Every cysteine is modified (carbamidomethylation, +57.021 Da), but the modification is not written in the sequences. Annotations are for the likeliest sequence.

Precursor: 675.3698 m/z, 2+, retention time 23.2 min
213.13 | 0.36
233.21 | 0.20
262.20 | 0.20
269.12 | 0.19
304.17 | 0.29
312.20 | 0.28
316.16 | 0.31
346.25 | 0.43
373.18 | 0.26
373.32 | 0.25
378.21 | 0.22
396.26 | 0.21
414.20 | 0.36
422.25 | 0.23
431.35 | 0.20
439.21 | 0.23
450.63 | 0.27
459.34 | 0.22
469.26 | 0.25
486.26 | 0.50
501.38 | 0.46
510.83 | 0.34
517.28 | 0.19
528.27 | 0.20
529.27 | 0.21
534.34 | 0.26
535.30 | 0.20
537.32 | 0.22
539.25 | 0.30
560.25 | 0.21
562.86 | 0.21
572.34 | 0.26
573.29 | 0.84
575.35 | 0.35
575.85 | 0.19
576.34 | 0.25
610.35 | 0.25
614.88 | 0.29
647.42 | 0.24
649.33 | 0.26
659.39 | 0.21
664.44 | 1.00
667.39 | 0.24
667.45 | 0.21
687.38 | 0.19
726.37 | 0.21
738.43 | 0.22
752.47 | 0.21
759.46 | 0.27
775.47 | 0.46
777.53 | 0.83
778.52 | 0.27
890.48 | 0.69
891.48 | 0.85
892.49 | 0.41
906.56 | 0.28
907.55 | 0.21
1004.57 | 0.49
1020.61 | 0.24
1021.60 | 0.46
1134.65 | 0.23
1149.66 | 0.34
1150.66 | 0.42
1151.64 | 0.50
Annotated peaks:
- 312.20: b3-H2O
- 373.18: y3
- 501.38: y4
- 510.83: y8^2+
- 573.29: b5
- 575.35: y9^2+
- 647.42: y5-NH3
- 664.44: y5
- 777.53: y6
- 778.52: y6 13C
- 906.56: y7
- 1020.61: y8
- 1149.66: y9
ID: SIENEIYQILK
Certainty: 0.99
Modified residues: none | Chemical formula: C61H100N14O20 | Taxon: Saccharomyces cerevisiae | Stretches of unproven order: S1-I2, I9-K11

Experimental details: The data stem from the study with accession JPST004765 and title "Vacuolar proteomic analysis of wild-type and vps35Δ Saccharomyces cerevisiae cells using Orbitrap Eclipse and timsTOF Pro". The sample comes from Saccharomyces cerevisiae. Sample details: strain: BY4741; material: isolated vacuoles; genotype: vps35 deletion; time: stationary phase. For digestion, trypsin was used. The fragment scans are low resolution (about ±0.5 m/z).